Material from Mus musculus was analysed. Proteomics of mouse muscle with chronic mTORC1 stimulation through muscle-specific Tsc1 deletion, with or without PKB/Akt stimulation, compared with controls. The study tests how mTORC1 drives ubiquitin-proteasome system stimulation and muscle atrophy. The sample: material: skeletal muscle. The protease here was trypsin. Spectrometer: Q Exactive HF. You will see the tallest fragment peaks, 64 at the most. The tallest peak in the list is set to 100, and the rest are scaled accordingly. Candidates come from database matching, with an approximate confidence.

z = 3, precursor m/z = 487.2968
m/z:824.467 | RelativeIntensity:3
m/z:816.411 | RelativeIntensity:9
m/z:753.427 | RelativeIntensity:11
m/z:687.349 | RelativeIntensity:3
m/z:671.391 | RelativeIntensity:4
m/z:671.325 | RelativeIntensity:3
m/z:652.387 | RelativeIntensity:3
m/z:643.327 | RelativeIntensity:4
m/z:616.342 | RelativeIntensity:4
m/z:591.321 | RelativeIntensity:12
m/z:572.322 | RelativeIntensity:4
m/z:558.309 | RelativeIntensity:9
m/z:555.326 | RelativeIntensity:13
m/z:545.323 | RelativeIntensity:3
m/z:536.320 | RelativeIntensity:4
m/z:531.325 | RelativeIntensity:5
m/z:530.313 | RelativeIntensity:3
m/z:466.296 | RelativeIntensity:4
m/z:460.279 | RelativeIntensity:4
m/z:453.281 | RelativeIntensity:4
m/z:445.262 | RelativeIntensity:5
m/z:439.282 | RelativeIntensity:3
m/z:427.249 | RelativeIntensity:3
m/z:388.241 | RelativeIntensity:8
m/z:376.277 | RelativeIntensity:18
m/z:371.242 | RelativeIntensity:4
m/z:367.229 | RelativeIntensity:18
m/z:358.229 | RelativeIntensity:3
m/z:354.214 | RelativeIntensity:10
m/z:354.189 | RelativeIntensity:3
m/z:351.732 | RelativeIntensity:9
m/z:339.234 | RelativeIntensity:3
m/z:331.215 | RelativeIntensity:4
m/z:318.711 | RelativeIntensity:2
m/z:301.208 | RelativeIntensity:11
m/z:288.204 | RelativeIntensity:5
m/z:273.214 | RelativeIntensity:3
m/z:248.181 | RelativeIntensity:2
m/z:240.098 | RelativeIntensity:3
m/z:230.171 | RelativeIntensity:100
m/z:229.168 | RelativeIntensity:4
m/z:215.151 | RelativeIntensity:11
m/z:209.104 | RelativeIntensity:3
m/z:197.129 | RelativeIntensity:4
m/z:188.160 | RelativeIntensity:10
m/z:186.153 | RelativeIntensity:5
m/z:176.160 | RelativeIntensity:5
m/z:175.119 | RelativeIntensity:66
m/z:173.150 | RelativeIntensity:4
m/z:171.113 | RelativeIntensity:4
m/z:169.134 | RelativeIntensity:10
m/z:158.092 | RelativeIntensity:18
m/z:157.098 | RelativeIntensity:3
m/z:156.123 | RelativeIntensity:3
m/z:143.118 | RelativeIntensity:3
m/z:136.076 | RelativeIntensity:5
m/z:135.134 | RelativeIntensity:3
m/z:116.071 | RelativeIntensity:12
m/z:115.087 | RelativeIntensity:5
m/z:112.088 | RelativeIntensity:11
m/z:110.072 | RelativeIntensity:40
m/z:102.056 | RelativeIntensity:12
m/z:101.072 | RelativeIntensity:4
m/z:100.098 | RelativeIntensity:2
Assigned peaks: [(175.119, "y1+"), (371.242, "y3+"), (555.326, "y5+"), (753.427, "y7+"), (824.467, "y8+"), (367.229, "b1+"), (466.296, "b2+"), (318.711, "b3++"), (453.281, "b6++"), (545.323, "b8++"), (158.092, "y1-NH3+"), (354.214, "y3-NH3+"), (536.320, "b8-H2O++"), (339.234, "a1+"), (110.072, "imm H"), (112.088, "imm R-NH3"), (230.171, "cleaved tag")]
Peptide candidates:
1) [TMT6plex]-HVR[Methyl]APTPSPVR (confidence 90%)
Modifications: a TMT 6/10/11-plex tag on the N-terminus and methylation on R3
Elemental formula: C62[13C]4H111N20[15N]O16
Calculated monoisotopic mass: 1458.8622 Da
From protein: Titin (Ttn, A2ASS6)
Position in protein: 294-304
Precursor neutral mass: 1458.869 Da
Residues whose order the peaks leave open: P5-T6, P7-S8, P9-V10